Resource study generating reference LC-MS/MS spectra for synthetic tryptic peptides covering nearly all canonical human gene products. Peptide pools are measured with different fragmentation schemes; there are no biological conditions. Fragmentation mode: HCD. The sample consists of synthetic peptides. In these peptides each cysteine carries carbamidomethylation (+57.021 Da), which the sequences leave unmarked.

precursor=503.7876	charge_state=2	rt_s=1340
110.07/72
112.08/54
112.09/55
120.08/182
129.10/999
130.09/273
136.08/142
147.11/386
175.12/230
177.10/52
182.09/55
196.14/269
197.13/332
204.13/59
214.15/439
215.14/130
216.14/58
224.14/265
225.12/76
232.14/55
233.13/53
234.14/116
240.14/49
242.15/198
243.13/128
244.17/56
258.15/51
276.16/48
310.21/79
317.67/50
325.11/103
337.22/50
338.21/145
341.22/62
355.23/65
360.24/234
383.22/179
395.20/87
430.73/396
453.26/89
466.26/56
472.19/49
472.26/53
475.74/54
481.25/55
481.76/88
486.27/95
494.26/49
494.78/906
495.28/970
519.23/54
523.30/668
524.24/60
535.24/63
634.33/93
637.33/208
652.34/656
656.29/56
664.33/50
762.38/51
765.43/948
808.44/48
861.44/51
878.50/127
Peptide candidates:
- QLLEYGRK (confidence 99%)
PTMs: none
Chemical formula: C45H75N13O13
Order taken from the database: G6-R7
Fragment matches: y1-H2O = 129.10 | p-NH3^2 = 495.28 | y6 = 765.43 | p-H2O^2 = 494.78 | y4 = 523.30 | y5 = 652.34 | a2 = 214.15 | b7^2 = 430.73 | y1 = 147.11 | y1-NH3 = 130.09 | b2-H2O = 224.14 | y3 = 360.24 | b2 = 242.15 | y6^2 = 383.22 | b3-NH3 = 338.21 | imm. Y = 136.08 | LE-CO internal = 215.14 | LE internal = 243.13 | y7 = 878.50 | y5-H2O = 634.33 | b2-NH3 = 225.12 | b3 = 355.23 | b4-H2O = 466.26 | imm. R-NH3 = 112.09 | b3-H2O = 337.22 | y5-H2O^2 = 317.67